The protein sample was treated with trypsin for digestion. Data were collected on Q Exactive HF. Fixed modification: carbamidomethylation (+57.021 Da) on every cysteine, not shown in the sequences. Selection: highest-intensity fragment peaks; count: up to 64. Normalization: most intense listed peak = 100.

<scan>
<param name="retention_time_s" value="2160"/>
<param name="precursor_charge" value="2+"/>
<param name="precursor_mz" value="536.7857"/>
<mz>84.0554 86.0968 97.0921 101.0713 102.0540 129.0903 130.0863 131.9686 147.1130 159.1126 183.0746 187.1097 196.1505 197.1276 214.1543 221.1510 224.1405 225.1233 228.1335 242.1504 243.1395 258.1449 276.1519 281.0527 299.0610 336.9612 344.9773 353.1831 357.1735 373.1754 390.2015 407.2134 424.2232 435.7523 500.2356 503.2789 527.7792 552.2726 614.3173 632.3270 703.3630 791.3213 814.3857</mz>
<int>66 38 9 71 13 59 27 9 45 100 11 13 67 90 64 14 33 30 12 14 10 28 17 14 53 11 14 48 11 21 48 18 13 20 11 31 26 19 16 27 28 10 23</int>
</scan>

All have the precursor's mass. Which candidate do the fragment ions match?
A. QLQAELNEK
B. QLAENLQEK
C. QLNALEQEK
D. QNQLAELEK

A; QLQAELNEK. Matched ions (b and y): 7 for A, 3 for B, 3 for C and 2 for D.

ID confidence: 0.99
Annotation: 86.10 [imm L/I], 101.07 [a_1], 102.05 [imm E], 130.09 [y_1-NH3], 147.11 [y_1], 214.15 [a_2], 224.14 [b_2-H2O], 225.12 [b_2-NH3], 228.13 [LN internal], 242.15 [b_2], 243.14 [y_4-H2O++], 258.14 [y_2-H2O], 276.15 [y_2], 353.18 [b_3-NH3], 373.18 [y_3-NH3], 390.20 [y_3], 407.21 [y_7-H2O++], 424.22 [b_4-NH3], 503.28 [y_4], 527.78 [p-H2O++], 552.27 [b_5-H2O], 614.32 [y_5-H2O], 632.33 [y_5], 703.36 [y_6], 814.39 [y_7-NH3]